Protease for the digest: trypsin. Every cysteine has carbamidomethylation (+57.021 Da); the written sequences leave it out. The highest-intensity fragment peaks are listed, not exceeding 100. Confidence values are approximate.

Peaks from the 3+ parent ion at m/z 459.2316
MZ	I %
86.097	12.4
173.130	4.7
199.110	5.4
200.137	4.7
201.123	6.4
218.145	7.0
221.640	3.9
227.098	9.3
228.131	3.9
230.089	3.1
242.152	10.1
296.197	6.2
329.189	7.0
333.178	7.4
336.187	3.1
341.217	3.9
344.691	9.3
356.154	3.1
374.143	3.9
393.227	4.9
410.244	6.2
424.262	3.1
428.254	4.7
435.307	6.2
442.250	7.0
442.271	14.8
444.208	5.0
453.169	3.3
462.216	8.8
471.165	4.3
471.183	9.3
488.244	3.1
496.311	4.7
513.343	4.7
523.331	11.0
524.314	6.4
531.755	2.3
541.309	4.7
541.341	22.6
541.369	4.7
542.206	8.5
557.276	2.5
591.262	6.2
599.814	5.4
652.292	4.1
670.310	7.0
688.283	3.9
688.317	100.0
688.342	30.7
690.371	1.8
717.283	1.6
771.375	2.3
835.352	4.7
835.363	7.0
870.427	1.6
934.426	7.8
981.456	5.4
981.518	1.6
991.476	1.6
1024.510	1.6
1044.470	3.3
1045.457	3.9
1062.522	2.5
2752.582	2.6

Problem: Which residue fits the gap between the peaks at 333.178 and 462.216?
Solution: Measured gap 129.038 versus residue mass 129.043: a match to glutamate (E).

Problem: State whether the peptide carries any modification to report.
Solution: Yes, it is modified: oxidation on M6.

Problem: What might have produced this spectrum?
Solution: LSIQVM(ox)PEEDAK
ID confidence: 99%

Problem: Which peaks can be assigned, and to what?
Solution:
688.317 → y6
688.342 → precursor^2
541.341 → b5
442.271 → b4
86.097 → L/I immonium
523.331 → b5-18
242.152 → int. IQ
462.216 → y4
934.426 → y8
333.178 → y3
670.310 → y6-18
201.123 → b2
524.314 → b5-17
591.262 → y5
296.197 → b3-18
444.208 → y4-18
173.130 → a2
428.254 → int. SIQV
513.343 → a5
835.352 → y7
341.217 → int. IQV
1045.457 → y9-17
1044.470 → y9-18
424.262 → b4-18
870.427 → y8-64

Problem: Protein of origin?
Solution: Catalase (katA, P77872, Helicobacter pylori), residues 260 to 271.

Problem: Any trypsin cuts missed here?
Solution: Zero.